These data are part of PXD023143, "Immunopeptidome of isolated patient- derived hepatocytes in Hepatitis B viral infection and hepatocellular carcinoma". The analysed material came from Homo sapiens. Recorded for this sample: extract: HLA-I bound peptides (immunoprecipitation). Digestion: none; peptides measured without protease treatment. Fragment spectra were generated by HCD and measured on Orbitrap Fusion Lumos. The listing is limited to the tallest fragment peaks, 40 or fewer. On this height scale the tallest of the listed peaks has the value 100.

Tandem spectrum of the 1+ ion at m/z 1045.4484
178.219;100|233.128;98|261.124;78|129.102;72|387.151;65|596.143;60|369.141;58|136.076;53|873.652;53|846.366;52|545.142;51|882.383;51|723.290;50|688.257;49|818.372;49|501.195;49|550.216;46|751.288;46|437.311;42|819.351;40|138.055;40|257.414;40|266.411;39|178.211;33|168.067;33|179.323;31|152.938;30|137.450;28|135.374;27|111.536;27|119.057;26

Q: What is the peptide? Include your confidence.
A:
1. YPSSDNSLY (0.99)

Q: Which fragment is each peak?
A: 233.13 = a2 | 261.12 = b2 | 387.15 = internal PSSD | 136.08 = imm Y | 846.37 = b8-18 | 882.38 = y8 | 723.29 = a7 | 501.20 = internal PSSDN | 550.22 = b5 | 751.29 = b7

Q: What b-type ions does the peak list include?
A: b2, b5 and b7.